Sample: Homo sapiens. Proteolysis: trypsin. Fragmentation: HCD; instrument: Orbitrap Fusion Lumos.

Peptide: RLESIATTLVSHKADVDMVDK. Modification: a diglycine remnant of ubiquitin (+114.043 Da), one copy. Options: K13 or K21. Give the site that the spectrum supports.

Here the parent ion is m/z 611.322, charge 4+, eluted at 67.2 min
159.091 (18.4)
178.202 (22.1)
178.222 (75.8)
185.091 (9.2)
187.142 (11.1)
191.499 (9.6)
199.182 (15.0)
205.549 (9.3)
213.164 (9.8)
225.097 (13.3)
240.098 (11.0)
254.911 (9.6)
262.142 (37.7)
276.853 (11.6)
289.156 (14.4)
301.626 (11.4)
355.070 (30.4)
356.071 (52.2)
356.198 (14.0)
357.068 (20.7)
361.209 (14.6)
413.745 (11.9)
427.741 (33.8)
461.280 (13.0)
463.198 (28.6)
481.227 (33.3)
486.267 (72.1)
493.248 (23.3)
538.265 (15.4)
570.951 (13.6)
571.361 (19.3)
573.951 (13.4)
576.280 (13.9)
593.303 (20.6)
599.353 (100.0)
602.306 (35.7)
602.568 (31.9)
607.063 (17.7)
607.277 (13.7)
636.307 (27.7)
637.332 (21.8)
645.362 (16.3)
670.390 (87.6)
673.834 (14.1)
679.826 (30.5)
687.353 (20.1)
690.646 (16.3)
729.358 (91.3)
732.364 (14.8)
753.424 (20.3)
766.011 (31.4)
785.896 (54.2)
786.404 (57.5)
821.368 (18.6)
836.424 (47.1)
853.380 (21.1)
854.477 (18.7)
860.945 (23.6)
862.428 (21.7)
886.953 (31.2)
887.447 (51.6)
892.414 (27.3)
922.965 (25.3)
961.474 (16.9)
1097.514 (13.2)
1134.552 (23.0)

Localized to K13: RLESIATTLVSHK[GG]ADVDMVDK. Checked against y(2) at 262.142, y(7) at 821.368 and y(8) at 892.414: K13 fits, no fit for K21.

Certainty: 99%
Annotated peaks: 262.142 = y(2) | 361.209 = y(3) | 607.277 = y(5) | 821.368 = y(7) | 892.414 = y(8) | 1134.552 = y(9) | 636.307 = y(10)++ | 679.826 = y(11)++ | 729.358 = y(12)++ | 785.896 = y(13)++ | 836.424 = y(14)++ | 886.953 = y(15)++ | 486.267 = b(4) | 599.353 = b(5) | 670.390 = b(6) | 753.424 = b(7)-H2O | 854.477 = b(8)-H2O | 427.741 = b(8)-H2O++ | 571.361 = a(5) | 607.063 = precursor-NH3++++ | 225.097 = internal-SH | 786.404 = y(13)++ iso1 | 887.447 = y(15)++ iso1